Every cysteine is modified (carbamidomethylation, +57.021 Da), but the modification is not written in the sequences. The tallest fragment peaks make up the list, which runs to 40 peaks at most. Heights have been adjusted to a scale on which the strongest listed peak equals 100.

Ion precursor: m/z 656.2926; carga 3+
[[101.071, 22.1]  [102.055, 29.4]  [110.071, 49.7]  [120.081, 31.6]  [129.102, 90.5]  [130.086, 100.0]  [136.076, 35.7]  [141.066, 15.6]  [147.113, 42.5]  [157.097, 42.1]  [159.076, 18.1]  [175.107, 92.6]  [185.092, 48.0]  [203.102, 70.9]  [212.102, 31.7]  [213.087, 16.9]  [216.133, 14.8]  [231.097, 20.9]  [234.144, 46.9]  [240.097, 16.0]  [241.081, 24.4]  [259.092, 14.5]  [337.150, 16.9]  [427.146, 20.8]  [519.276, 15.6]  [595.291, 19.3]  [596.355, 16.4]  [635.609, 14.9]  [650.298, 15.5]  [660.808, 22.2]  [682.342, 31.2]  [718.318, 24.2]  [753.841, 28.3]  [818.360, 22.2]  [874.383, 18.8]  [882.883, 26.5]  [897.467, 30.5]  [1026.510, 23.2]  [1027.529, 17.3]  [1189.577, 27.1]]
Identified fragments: y1 147.113 | y2 234.144 | y5 519.276 | y6 682.342 | y8 897.467 | y9 1026.510 | y10 1189.577 | y10^2 595.291 | y11^2 660.808 | y12^2 718.318 | y13^2 753.841 | y14^2 818.360 | y15^2 882.883 | b2 203.102 | y1-18 129.102 | y1-17 130.086 | y2-18 216.133 | b2-18 185.092 | a2 175.107 | TE-18 internal 213.087 | TE internal 231.097 | EE-18 internal 241.081 | EE internal 259.092 | imm E 102.055 | imm Y 136.076
Leading candidate: TTEEADMYESKYGEVSK 0.99
Modifications: none
Chemical formula: C83H127N19O34S
Monoisotopic mass: 1965.8514 Da
Explained intensity: 73%
Backbone bonds with an ion: 12 of 16
Species: Homo sapiens
Neutral mass: 1965.856 Da

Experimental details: Sample species: Homo sapiens. Conditions of this sample: material: ejaculated spermatozoa. The enzyme used for digestion was trypsin. Fragmentation mode: HCD.